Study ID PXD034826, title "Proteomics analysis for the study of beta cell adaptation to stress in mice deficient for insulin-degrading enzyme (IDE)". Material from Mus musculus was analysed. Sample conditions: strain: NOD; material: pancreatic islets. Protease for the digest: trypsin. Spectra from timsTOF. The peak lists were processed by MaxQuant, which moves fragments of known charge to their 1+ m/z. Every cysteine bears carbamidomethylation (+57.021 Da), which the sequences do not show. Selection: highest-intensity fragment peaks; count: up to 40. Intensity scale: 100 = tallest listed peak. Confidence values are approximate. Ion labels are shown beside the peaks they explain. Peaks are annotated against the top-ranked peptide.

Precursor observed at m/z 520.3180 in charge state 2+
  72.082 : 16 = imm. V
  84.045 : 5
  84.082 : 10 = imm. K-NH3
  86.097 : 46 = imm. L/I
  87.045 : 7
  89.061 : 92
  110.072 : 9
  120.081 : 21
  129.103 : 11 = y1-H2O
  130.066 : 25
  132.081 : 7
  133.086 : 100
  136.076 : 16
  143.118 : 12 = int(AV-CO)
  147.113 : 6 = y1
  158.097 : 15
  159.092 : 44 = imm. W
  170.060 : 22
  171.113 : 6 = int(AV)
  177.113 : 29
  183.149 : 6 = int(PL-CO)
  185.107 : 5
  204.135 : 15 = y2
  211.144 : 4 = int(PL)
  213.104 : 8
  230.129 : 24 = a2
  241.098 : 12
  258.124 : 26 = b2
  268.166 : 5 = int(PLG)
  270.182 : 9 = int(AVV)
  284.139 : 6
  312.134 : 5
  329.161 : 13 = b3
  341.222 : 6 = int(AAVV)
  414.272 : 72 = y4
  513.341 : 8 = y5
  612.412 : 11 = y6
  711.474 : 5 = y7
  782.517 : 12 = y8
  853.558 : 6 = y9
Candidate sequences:
  WAAVVVPLGK 0.99
Elemental formula: C51H82N12O11
Theoretical neutral mass: 1038.6226 Da
Precursor mass error: -1.1 ppm
Bond coverage: 8 of 9
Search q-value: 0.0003
Neutral mass: 1038.621 Da
Order not shown by the fragments: P7-L8